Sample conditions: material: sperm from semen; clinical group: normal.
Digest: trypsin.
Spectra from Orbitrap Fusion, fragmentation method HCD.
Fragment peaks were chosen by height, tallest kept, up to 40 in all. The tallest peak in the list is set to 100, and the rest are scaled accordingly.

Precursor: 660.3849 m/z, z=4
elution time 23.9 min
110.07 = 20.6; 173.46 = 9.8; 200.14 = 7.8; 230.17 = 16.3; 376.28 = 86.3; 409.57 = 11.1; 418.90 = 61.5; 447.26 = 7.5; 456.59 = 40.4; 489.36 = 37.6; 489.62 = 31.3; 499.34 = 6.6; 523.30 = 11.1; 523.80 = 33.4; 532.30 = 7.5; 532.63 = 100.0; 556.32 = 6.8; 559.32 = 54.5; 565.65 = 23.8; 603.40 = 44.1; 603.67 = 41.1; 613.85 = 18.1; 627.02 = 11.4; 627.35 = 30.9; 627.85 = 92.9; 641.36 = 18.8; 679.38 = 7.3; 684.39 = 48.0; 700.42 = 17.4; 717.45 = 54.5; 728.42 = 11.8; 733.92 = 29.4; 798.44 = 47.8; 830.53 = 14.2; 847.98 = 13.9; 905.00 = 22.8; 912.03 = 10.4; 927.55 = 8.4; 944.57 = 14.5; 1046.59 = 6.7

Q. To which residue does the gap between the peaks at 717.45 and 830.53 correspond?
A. The spacing comes out at 113.08. That corresponds to leucine or isoleucine (L/I), residue mass 113.08.

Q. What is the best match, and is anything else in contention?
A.
  [TMT6plex]-TK[TMT6plex]ENDAHLVEVNLNNIK[TMT6plex]	99%

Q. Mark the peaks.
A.
y1 +K[TMT6plex]	376.28
y2 +I	489.36
y3 +N	603.40
y4 +N	717.45
y5 +L	830.53
y6 +N	944.57
b5	1046.59
b5++	523.80
b6++ +A	559.32
b7++ +H	627.85
b7+++	418.90
b8++ +L	684.39
b8+++	456.59
b9++ +V	733.92
b9+++	489.62
b10++ +E	798.44
b10+++	532.63
b11++ +V	847.98
b11+++	565.65
b12++ +N	905.00
b12+++	603.67
b13+++ +L	641.36
b14+++ +N	679.38
y4-NH3	700.42
y6-NH3	927.55
imm(H)	110.07
intact tag	230.17

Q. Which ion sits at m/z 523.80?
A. The annotation at m/z 523.80 is b5++, which stands for the first 5 residues (TKEND), charge 2+.